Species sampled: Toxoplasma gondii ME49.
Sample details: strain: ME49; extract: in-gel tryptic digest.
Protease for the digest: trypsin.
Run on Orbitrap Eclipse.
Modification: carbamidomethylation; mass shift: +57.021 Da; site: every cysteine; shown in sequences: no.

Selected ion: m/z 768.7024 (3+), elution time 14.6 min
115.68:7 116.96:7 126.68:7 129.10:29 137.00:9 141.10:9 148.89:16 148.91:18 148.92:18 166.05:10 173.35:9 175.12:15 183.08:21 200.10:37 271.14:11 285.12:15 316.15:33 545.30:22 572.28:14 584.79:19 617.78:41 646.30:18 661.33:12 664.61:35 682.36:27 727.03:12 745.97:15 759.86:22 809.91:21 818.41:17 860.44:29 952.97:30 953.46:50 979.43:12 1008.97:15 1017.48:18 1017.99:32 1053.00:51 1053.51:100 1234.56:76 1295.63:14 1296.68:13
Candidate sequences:
- AQAEGETGQHLEENKHAEVAR (confidence 0.90)
PTMs: none
Calculated monoisotopic mass: 2303.0890 Da
Error: -1.6 ppm
Share of listed intensity explained: 40%
Backbone bonds with an ion: 6 of 20
Source protein: C3H1-type domain-containing protein (TGME49_308870, A0A125YG75)
Species: Toxoplasma gondii
Measured neutral mass: 2303.085 Da
Order not shown by the fragments: A1-Q2, G5-K15, A17-A20
Peak annotations: 1053.51 [y19^2 M+1] | 1053.00 [y19^2] | 953.46 [y17^2 M+1] | 200.10 [b2] | 952.97 [y17^2] | 682.36 [y6] | 545.30 [y5] | 183.08 [b2-17] | 1017.48 [y18^2] | 1008.97 [y18-17^2] | 175.12 [y1] | 271.14 [b3]